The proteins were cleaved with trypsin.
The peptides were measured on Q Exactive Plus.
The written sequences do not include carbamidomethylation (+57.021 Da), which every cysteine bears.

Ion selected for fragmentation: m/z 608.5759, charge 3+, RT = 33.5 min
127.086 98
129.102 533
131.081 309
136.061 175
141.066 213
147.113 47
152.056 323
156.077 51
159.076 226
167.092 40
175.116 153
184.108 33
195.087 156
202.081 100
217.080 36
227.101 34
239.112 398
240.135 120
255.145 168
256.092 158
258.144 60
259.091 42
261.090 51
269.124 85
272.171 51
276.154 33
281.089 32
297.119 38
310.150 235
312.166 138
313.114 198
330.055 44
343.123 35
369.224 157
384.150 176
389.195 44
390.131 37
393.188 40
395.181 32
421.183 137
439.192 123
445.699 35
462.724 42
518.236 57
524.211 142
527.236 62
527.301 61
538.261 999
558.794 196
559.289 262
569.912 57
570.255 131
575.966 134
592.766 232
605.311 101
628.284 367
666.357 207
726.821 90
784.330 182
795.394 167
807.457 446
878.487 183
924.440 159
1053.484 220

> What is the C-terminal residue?
V (valine).

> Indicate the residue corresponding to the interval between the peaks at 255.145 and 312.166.
The peaks are 57.021 apart, matching glycine (G) with residue mass 57.021.

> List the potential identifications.
#1 GTDS(ph)QAMEEEKPEGHV 98%

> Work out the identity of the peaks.
y5	538.26
y11 2+	628.28
a2	131.08
y10 2+	592.77
b2	159.08
y9	1053.48
b2-H2O	141.07
y6	666.36
y14-H3PO4 2+	784.33
y2	255.15
y7	795.39
y8	924.44
b3-H2O	256.09
int(GH)	195.09
y3	312.17
int(PEGH)	421.18
int(EK-H2O)	240.14
y13-H3PO4 2+	726.82
int(EK)	258.14
y9-H2O 2+	518.24
int(ME)	261.09
y7-H2O 2+	389.20
y8 2+	462.72
int(EE)	259.09
int(GH-CO)	167.09
int(MEE)	390.13
int(TD)	217.08
b4-H3PO4	343.12
int(PE)	227.10

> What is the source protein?
Peptidyl-prolyl cis-trans isomerase FKBP5 (FKBP5, Q13451), residues 442 to 457.

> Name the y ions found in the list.
y2, y3, y5, y6, y7, y8, y9, y10 and y11.

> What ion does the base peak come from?
m/z: 538.261 | Ion: y5 | Description: the last 5 residues (PEGHV), charge 1+